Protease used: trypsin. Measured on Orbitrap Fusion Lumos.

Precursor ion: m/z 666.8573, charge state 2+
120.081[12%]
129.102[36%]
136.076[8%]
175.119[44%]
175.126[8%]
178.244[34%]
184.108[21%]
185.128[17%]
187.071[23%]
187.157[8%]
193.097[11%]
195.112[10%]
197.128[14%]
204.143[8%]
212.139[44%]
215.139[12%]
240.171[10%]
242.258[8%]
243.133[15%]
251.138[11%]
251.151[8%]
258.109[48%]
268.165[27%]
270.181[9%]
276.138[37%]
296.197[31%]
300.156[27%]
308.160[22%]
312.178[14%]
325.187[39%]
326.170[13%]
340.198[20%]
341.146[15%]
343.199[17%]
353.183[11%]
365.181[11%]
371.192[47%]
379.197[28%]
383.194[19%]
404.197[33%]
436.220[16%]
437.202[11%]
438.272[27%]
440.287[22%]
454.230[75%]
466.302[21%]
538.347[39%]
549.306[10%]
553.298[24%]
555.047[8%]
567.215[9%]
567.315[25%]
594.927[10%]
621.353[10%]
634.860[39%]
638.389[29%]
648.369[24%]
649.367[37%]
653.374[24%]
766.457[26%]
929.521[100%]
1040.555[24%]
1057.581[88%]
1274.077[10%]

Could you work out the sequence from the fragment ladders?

Precursor m/z 666.8573 at 2+ works out to 1331.700 Da neutral mass.

The y ladder begins at 19.018 (water plus a proton) and is read from the C-terminus:
y1 175.119: +156.101 = R
y2 312.178: +137.059 = H
y4 538.347: +226.169 = a mass that would fit L/I + L/I
y5 653.374: +115.027 = D
y6 766.457: +113.083 = L/I
y7 929.521: +163.064 = Y
y8 1057.581: +128.060 = Q
Last y ion to MH+: 275.13 = a gap (could be F + Q, or K + M(+15.99), in either order)

The b-ion series, read from the N-terminus, with a start of 1.007 (one proton):
b2 276.138: +275.131 = a gap (could be F + Q, or K + M(+15.99), in either order)
b3 404.197: +128.059 = Q

These steps get as far as [gap 275.131]QYLD[gap 226.169]HR, leaving the gaps open. Read L as L or I.

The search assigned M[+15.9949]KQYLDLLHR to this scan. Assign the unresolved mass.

275.131: M[+15.9949]K, 275.130 by calculation
226.169: LL, 226.168 by calculation
Peptide mass: 1331.702 Da (calculated).

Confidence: secure
Fragment assignments: {"929.521": "y7", "1057.581": "y8", "175.119": "y1", "212.139": "b2-CH4SO", "538.347": "y4", "634.860": "precursor-CH4SO^2+", "276.138": "b2", "404.197": "b3", "766.457": "y6", "653.374": "y5", "1040.555": "y8-NH3", "340.198": "b3-CH4SO", "312.178": "y2", "136.076": "immonium Y"}